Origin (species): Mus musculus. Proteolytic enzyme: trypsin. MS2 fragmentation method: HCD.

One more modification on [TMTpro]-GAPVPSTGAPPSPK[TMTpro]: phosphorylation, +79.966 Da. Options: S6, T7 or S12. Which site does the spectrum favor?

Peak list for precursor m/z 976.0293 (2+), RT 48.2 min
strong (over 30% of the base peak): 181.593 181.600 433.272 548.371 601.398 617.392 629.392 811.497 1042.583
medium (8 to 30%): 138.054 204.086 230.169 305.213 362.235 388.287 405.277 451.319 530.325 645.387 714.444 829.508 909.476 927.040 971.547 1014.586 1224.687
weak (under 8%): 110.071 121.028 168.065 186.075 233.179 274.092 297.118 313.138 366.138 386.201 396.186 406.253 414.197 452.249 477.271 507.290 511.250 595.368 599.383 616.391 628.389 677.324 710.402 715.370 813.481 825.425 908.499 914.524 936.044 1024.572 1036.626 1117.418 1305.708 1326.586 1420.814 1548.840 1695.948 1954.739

S12 bears the modification, and the peptide is [TMTpro]-GAPVPSTGAPPS[Phospho]PK[TMTpro]. The signal assigned to y5 at 909.476, b8 at 971.547 and b9 at 1042.583 is compatible with S12 and not with T7. S12 accounts for y5 at 909.476, b8 at 971.547 and b9 at 1042.583, which S6 cannot do.

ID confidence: very high
Marked peaks:
451.32,y1
548.37,y2
715.37,y3
909.48,y5
362.24,b1
433.27,b2
530.33,b3
629.39,b4
813.48,b6
914.52,b7
971.55,b8
1042.58,b9
617.39,y3-H3PO4
714.44,y4-H3PO4
811.50,y5-H3PO4
1224.69,y10-H3PO4
1420.81,y12-H3PO4
1024.57,b9-H2O
1305.71,b12-H3PO4
405.28,a2
601.40,a4
1014.59,a9
927.04,p-H3PO4^2+
414.20,internal PSTGA
511.25,internal PSTGAP
305.21,intact tag